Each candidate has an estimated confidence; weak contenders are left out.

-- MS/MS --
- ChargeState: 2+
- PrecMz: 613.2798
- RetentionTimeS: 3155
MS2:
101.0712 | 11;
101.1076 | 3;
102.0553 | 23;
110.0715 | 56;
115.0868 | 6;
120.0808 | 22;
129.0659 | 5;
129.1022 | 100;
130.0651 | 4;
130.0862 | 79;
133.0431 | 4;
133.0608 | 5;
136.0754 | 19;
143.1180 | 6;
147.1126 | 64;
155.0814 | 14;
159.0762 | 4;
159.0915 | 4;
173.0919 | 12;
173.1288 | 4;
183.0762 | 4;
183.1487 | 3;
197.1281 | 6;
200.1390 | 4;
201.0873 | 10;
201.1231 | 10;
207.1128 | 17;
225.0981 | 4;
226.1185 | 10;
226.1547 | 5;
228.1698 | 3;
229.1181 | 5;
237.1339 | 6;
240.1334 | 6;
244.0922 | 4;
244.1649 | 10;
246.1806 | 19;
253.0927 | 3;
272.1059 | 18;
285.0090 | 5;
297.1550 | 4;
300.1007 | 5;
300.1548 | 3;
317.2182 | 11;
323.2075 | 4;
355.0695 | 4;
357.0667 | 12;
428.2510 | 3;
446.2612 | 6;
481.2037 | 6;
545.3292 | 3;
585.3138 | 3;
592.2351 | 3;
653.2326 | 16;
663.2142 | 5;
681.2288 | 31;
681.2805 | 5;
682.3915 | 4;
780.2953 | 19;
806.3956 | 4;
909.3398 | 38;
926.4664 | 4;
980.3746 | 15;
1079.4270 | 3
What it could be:
  C(pyrocam)GVEDHVEAVK (medium)
Measured neutral mass: 1224.545 Da
Assigned peaks: 101.1076 -> imm. K | 102.0553 -> imm. E | 110.0715 -> imm. H | 129.1022 -> y1-H2O | 130.0862 -> y1-NH3 | 147.1126 -> y1 | 173.0919 -> internal EA-CO | 183.0762 -> internal EA-H2O | 201.0873 -> internal EA | 201.1231 -> internal VE-CO | 225.0981 -> internal DH-CO | 228.1698 -> y2-H2O | 229.1181 -> internal VE | 237.1339 -> internal HV | 246.1806 -> y2 | 253.0927 -> internal DH | 272.1059 -> a3 | 300.1007 -> b3 | 300.1548 -> internal VEA | 317.2182 -> y3 | 428.2510 -> y4-H2O | 446.2612 -> y4 | 481.2037 -> internal VEDH | 545.3292 -> y5 | 653.2326 -> a6 | 663.2142 -> b6-H2O | 681.2288 -> b6 | 682.3915 -> y6 | 780.2953 -> b7 | 909.3398 -> b8 | 980.3746 -> b9

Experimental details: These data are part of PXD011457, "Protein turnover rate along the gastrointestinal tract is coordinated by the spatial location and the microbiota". Taxon: Mus musculus. Sample conditions: fraction: SAX fraction pH 11. Protease for the digest: trypsin. Peptide fragmentation: HCD.